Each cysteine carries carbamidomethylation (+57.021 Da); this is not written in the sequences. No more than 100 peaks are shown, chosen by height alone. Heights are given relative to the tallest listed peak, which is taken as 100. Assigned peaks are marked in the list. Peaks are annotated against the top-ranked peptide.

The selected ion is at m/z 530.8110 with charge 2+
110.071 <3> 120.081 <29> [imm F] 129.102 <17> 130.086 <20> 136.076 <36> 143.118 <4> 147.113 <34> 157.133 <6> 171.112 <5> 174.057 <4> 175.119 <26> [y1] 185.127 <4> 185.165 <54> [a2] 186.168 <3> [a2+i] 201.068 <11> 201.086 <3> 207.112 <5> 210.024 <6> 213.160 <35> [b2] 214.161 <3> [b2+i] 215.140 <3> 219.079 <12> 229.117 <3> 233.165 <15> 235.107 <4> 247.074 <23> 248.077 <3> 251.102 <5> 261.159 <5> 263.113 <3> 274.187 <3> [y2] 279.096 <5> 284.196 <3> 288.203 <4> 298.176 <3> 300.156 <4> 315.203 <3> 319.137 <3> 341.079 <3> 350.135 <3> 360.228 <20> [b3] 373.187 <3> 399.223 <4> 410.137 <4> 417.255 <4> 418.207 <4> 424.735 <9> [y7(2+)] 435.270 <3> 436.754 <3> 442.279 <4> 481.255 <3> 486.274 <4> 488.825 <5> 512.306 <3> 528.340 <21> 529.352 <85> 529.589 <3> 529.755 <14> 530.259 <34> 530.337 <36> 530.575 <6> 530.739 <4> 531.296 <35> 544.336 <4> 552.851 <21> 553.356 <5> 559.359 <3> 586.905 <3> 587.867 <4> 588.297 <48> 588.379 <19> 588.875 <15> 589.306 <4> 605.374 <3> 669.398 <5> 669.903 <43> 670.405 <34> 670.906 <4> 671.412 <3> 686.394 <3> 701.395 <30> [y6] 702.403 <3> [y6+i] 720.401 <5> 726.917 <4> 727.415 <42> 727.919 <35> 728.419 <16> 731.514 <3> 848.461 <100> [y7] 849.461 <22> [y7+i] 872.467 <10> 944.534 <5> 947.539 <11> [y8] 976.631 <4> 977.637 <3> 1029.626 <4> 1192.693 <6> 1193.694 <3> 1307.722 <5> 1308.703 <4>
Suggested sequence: IVFLGQEVR (95%)
Theoretical neutral mass: 1059.6077 Da | Error: -0.2 ppm | Matched intensity: 28% | From protein: ATP-dependent Clp protease proteolytic subunit 1 (clpP1, P54416) | Position in protein: 27-35 | Protein's organism: Synechocystis sp. | Observed mass: 1059.607 Da | Order not fixed by the main ion series: L4-E7

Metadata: This sample is of Synechocystis sp. PCC 6803 substr. GT-S origin. Sample conditions: treatment: BS3 chemical cross-linking. Protease: trypsin. The experiment used Q Exactive HF as its mass spectrometer.